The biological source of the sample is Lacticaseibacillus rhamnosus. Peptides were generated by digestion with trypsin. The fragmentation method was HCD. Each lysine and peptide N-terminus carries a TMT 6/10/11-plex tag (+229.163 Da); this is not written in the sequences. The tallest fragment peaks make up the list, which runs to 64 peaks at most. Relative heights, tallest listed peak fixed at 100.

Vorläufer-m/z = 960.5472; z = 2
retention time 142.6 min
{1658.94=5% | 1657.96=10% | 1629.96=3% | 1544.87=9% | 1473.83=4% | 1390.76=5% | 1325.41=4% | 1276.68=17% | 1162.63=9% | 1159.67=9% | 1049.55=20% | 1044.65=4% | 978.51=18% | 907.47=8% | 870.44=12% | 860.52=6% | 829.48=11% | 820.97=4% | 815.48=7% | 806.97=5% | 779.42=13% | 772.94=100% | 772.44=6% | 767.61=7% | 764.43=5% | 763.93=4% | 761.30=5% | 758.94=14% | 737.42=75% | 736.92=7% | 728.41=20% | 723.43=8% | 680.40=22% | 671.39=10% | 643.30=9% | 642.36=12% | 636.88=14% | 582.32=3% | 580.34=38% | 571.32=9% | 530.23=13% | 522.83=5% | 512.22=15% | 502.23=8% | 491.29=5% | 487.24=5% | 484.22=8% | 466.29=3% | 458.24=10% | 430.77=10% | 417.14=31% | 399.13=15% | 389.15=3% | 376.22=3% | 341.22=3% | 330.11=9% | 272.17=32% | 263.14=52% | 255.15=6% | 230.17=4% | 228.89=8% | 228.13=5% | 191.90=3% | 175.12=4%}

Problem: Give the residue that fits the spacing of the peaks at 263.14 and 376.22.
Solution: They sit 113.08 apart, and that matches leucine or isoleucine (L/I) (residue mass 113.08).

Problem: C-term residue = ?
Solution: F, that is, phenylalanine.

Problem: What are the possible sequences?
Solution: TKGDAIDLSNALPF - 99%

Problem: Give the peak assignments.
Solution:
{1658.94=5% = none | 1657.96=10% = b12+ | 1629.96=3% = a12+ | 1544.87=9% = b11+ | 1473.83=4% = b10+ | 1390.76=5% = none | 1325.41=4% = none | 1276.68=17% = none | 1162.63=9% = none | 1159.67=9% = b7+ | 1049.55=20% = none | 1044.65=4% = b6+ | 978.51=18% = none | 907.47=8% = none | 870.44=12% = none | 860.52=6% = b4+ | 829.48=11% = b12++ | 820.97=4% = b12-NH3++ | 815.48=7% = none | 806.97=5% = none | 779.42=13% = none | 772.94=100% = b11++ | 772.44=6% = none | 767.61=7% = none | 764.43=5% = b11-NH3++ | 763.93=4% = b11-H2O++ | 761.30=5% = none | 758.94=14% = none | 737.42=75% = b10++ | 736.92=7% = none | 728.41=20% = b10-H2O++ | 723.43=8% = none | 680.40=22% = b9++ | 671.39=10% = b9-H2O++ | 643.30=9% = none | 642.36=12% = none | 636.88=14% = b8++ | 582.32=3% = none | 580.34=38% = b7++ | 571.32=9% = none | 530.23=13% = none | 522.83=5% = none | 512.22=15% = none | 502.23=8% = none | 491.29=5% = none | 487.24=5% = none | 484.22=8% = none | 466.29=3% = none | 458.24=10% = none | 430.77=10% = none | 417.14=31% = none | 399.13=15% = none | 389.15=3% = none | 376.22=3% = y3+ | 341.22=3% = none | 330.11=9% = none | 272.17=32% = none | 263.14=52% = y2+ | 255.15=6% = none | 230.17=4% = tag ion | 228.89=8% = none | 228.13=5% = none | 191.90=3% = none | 175.12=4% = none}

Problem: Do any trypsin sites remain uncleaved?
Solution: Yes, 1; the enzyme did not cut after K2.

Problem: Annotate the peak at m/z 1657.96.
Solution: The identity of the m/z 1657.96 peak is b12+: the first 12 residues (TKGDAIDLSNAL), charge 1+.

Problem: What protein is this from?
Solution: L-lactate dehydrogenase (ldh, A0AAX0JZY7), residues 56 to 69 (other genes whose proteins hold it: 1).

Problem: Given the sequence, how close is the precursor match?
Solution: That is an error of +1.5 ppm, since the calculated m/z is 960.5458.